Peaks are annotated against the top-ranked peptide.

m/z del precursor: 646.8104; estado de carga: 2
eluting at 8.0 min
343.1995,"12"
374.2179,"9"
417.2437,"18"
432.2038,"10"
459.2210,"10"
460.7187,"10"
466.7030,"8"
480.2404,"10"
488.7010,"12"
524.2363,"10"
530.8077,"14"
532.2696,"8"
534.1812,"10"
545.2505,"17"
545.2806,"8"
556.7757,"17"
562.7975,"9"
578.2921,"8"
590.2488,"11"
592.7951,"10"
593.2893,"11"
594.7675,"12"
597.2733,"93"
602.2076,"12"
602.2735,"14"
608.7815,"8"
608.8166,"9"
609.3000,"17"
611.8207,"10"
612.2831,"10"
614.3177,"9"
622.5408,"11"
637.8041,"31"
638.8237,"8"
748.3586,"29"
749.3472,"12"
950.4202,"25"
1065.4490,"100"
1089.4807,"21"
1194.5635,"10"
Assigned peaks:
343.1995 b3
417.2437 y4
466.7030 y8-H2O++
532.2696 y5
534.1812 internal DW[Oxidation]TD
545.2806 b4
597.2733 y10++
637.8041 precursor-H2O++
748.3586 y7
950.4202 y8
1065.4490 y9
Top candidate: VKDW[Oxidation]TDDQAAK
Confidence: highly likely
Formula: C55H85N15O21
Calculated mass: 1291.6044 Da
Error: +1.4 ppm
Bond coverage: 6 of 10
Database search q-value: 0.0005
Order not shown by the fragments: T5-D6, Q8-K11

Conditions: Enzyme used for proteolysis: trypsin. Acquisition was done on timsTOF Pro.